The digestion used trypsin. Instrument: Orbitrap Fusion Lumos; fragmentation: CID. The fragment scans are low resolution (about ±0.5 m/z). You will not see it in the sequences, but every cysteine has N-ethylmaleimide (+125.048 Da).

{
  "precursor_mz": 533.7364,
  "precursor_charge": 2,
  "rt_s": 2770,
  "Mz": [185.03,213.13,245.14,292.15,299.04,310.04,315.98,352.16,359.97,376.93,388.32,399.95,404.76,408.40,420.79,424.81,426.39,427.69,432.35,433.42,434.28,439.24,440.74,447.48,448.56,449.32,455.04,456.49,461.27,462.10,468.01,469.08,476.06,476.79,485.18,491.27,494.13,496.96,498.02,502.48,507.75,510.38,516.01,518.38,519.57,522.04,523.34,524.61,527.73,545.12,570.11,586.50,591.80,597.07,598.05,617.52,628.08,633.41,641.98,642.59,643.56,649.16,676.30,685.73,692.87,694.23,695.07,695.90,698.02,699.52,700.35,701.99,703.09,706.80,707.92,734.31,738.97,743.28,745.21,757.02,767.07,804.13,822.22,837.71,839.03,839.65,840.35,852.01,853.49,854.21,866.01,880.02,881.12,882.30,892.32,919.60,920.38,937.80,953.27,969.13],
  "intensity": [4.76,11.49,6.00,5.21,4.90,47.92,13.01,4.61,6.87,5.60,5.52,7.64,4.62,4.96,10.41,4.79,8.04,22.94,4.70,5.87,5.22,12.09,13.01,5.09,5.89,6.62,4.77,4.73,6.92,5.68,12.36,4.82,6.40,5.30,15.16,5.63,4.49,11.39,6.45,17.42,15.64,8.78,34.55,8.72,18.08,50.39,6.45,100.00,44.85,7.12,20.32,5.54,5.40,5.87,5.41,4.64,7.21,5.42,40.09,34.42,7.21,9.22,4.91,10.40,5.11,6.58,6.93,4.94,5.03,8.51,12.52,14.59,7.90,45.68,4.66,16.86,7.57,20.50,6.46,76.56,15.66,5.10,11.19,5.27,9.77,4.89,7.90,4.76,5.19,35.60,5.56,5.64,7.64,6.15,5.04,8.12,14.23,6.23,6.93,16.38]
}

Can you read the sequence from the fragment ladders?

Precursor m/z 533.7364 at 2+ works out to 1065.458 Da neutral mass.

y-ion series, C-terminus onward, starting at 19.018 (water plus a proton):
y2 310.04: +291.02 = a gap (could be K/Q + Y, in either order)
y3 439.24: +129.20 = E
y4 570.11: +130.87 = M
y6 854.21: +284.10 = a gap (could be F + H, or H + M(+15.99), or K/Q + R, in either order)
y7 969.13: +114.92 = D
From the last y ion up to MH+: 97.34 = P

The b ladder begins at 1.007 (a proton) and is read from the N-terminus:
b2 213.13: +212.12 = a gap (could be D + P, or L/I + V, in either order)
b3 359.97: +146.84 = F
b4 496.96: +136.99 = H
b5 628.08: +131.12 = M
b6 757.02: +128.94 = E
b7 920.38: +163.36 = Y
Delta (MH+ - H2O - last b): 128.07 = K/Q

The peptide PDFHMEYK is the match, with a theoretical mass of 1065.459 Da. Telling K from Q takes more than these masses.

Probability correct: 99%
Peak annotations:
a2 185.03
b2 213.13
y2 310.04
b3 359.97
y6++ 427.69
y3 439.24
y7++ 485.18
b4 496.96
parent-H2O++ 524.61
y4 570.11
b5 628.08
b6 757.02
y6 854.21
b7 920.38
y7 969.13